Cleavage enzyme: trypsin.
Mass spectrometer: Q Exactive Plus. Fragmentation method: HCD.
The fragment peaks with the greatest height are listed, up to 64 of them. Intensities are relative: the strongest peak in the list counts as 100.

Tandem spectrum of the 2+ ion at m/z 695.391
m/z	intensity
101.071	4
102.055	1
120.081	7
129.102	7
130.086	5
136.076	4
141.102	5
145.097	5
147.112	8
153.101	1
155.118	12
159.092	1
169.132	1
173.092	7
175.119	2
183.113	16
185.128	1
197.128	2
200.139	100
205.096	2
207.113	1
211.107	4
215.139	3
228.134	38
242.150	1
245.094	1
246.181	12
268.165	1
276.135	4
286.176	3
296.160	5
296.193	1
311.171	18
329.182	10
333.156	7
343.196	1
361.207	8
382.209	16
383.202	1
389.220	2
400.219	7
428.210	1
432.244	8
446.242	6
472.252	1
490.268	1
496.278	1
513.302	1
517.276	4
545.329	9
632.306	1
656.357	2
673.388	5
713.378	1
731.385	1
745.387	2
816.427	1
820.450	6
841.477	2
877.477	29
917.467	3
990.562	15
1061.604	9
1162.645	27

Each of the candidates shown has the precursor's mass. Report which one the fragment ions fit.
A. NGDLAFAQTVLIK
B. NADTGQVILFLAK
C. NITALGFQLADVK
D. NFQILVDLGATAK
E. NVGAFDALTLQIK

Answer: C
The b and y ion matches total 1 for A, 2 for B, 15 for C, 1 for D and 1 for E.

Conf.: almost certain
Annotated peaks:
y_1+: 147.112
y_2+: 246.181
y_3+: 361.207
y_4+: 432.244
y_5+: 545.329
y_6+: 673.388
y_7+: 820.450
y_8+: 877.477
y_9+: 990.562
y_10+: 1061.604
y_11+: 1162.645
b_2+: 228.134
b_3+: 329.182
b_4+: 400.219
b_5+: 513.302
y_1-H2O+: 129.102
y_1-NH3+: 130.086
y_3-H2O+: 343.196
y_6-NH3+: 656.357
b_2-NH3+: 211.107
b_3-H2O+: 311.171
b_4-H2O+: 382.209
b_5-NH3+: 496.278
a_2+: 200.139
internal TA-CO: 145.097
internal TA: 173.092
internal AL: 185.128
internal IT-H2O: 197.128
internal GF: 205.096
internal IT: 215.139
internal QL: 242.150
internal ITA-H2O: 268.165
internal FQ: 276.135
internal ITA: 286.176
internal GFQ: 333.156
internal FQL: 389.220
internal LGFQ: 446.242
Q immonium: 101.071
F immonium: 120.081